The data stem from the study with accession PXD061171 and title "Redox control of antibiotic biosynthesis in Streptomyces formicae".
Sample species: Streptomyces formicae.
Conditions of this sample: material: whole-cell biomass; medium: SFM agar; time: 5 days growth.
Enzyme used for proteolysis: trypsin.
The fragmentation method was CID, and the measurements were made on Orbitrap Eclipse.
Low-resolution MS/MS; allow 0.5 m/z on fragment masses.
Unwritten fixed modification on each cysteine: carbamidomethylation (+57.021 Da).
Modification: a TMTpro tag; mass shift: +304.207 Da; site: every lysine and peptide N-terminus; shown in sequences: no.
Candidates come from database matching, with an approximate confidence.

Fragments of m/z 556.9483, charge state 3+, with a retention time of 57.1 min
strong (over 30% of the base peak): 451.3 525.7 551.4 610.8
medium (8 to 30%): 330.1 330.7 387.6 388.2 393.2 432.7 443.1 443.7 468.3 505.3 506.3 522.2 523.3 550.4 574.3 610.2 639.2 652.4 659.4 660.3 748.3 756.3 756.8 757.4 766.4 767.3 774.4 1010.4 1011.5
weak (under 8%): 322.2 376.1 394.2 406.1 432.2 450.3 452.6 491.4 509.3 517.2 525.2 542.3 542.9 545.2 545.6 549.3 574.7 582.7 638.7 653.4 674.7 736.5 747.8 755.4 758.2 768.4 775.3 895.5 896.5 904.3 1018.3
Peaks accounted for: 322.2 y2; 393.2 y3; 522.2 y4; 659.4 y5; 330.1 y5^2; 774.4 y6; 387.6 y6^2; 509.3 y8^2; 582.7 y9^2; 406.1 b1; 505.3 b2; 652.4 b3; 766.4 b4; 895.5 b5; 1010.4 b6; 639.2 b8^2; 747.8 b10^2; 756.3 y6-H2O; 443.1 y7-H2O^2; 394.2 y3 M+1; 506.3 b2 M+1; 523.3 y4 M+1; 653.4 b3 M+1; 775.3 y6 M+1; 896.5 b5 M+1
Sequence: TVFNEDHEAFR (near certain, 99%)
Chemical formula: C68[13C]7H110N18[15N]2O23
Calculated monoisotopic mass: 1667.8228 Da
Mass error: +0.1 ppm
Intensity explained: 30%
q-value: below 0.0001
Measured neutral mass: 1667.823 Da
Stretches of unproven order: none